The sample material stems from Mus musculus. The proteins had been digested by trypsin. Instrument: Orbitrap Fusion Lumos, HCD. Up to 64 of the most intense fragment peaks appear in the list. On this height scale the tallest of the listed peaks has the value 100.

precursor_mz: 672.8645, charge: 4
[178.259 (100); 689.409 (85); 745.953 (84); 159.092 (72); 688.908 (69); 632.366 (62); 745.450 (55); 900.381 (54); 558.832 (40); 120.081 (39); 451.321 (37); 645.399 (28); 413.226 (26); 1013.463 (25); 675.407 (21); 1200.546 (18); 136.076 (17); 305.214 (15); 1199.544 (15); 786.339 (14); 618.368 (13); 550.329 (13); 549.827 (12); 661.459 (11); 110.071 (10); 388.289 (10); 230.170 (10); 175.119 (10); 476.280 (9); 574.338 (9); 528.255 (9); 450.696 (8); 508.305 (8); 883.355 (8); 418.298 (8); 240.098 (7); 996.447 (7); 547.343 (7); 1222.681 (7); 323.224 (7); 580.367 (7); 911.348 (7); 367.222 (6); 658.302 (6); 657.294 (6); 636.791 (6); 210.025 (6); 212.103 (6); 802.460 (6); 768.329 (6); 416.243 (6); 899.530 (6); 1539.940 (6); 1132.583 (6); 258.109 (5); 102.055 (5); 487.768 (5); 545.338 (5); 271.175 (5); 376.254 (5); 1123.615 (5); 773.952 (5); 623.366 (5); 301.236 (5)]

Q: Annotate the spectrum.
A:
102.055	imm(E)
110.071	imm(H)
120.081	imm(F)
136.076	imm(Y)
159.092	imm(W)
175.119	y1
305.214	cleaved tag
413.226	y3
450.696	y7^2+
508.305	b3^2+
528.255	y4
549.827	b4-18^2+
550.329	b4-18^2+ M+1
558.832	b4^2+
623.366	b5-18^2+
632.366	b5^2+
657.294	y5
688.908	b6^2+
689.409	b6^2+ M+1
745.450	b7^2+
745.953	b7^2+ M+1
768.329	y6-18
786.339	y6
883.355	y7-17
900.381	y7
996.447	y8-17
1013.463	y8
1199.544	y9
1200.546	y9 M+1

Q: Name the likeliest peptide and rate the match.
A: (+304.21)-YDK(+304.21)TFLIWINEEDHTR, 99%

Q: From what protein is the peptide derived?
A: Creatine kinase S-type, mitochondrial (Ckmt2, Q6P8J7), residues 255 to 270.

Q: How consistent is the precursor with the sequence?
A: Theory gives m/z 672.8624; the error is then +3.1 ppm.

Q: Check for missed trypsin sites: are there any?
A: 1 altogether: after K3.

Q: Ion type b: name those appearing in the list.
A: b3, b4, b5, b6 and b7.